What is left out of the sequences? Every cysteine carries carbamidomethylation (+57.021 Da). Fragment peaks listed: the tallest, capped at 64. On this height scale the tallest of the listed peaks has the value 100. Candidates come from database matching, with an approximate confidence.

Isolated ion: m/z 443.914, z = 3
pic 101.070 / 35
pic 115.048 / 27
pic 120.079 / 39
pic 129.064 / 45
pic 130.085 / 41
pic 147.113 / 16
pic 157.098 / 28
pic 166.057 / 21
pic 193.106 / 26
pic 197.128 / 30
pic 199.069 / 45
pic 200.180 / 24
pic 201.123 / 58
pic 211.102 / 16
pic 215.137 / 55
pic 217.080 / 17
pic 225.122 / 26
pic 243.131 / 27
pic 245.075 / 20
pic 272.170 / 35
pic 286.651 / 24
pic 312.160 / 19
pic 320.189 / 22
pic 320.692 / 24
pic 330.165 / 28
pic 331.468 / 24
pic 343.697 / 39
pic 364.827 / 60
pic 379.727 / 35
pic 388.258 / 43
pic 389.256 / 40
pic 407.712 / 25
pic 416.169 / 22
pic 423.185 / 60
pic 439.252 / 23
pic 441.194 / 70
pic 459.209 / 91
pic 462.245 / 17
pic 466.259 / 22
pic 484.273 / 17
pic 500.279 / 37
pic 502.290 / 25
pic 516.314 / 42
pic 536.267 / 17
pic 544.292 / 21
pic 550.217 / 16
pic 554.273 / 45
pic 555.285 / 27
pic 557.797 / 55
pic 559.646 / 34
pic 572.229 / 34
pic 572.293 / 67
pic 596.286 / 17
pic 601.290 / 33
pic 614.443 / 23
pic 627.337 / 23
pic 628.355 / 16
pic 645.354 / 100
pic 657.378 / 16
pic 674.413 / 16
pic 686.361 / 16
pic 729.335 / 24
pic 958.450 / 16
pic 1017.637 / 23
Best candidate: ELSELIEQLQK (near certain)
PTMs: none | Molecular formula: C58H100N14O21 | Matched intensity: 38% | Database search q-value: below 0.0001 | Protein: Periplakin (PPL, O60437) | Neutral mass: 1328.720 Da | Order not fixed by the main ion series: E1-L2, L9-Q10
Marked peaks:
147.113,y1
388.258,y3
516.314,y4
645.354,y5
379.727,y6^2+
243.131,b2
330.165,b3
459.209,b4
572.293,b5
130.085,y1-17
627.337,y5-18
225.122,b2-18
312.160,b3-18
441.194,b4-18
554.273,b5-18
215.137,a2
484.273,LIEQ internal
101.070,imm Q

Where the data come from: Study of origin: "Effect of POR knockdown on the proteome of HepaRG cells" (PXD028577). The sample is from Homo sapiens. Recorded for this sample: strain: HepaRG; material: differentiated HepaRG cells. Digestion was done with trypsin. Source instrument: 6550 iFunnel Q-TOF LC/MS.